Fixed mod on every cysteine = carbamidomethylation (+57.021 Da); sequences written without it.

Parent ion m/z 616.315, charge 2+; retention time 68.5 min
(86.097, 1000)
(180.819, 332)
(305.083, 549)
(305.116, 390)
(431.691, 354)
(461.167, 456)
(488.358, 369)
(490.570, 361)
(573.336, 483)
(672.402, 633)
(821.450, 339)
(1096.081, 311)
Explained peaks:
mz,ion
573.336,y5+
672.402,y6+ +V
461.167,b4+
86.097,imm. L/I
Possible sequences: {"[Gln->pyro-Glu]-QYADVVEIVGR": "fairly high"}
Modified residues: cyclisation to pyroglutamate on the N-terminus
Formula: C55H86N14O18
Explained intensity: 46%
Cleavages seen: 3 of 10
Protein match: LRG1 protein (SMACR_04349, A0A8S8ZY15)
Precursor neutral mass: 1230.615 Da
Order taken from the database: Q1-D4, E7-R11

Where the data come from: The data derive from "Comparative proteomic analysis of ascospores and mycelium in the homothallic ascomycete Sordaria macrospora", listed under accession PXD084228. The sample comes from Sordaria macrospora. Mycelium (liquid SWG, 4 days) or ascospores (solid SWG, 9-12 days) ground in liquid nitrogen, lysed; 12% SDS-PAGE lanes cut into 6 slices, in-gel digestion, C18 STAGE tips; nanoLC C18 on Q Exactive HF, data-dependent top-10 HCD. Sample details: genotype: wild type; medium: SWG medium. Digestion of the proteins employed trypsin. The spectra come from Q Exactive HF, and fragmentation was by HCD.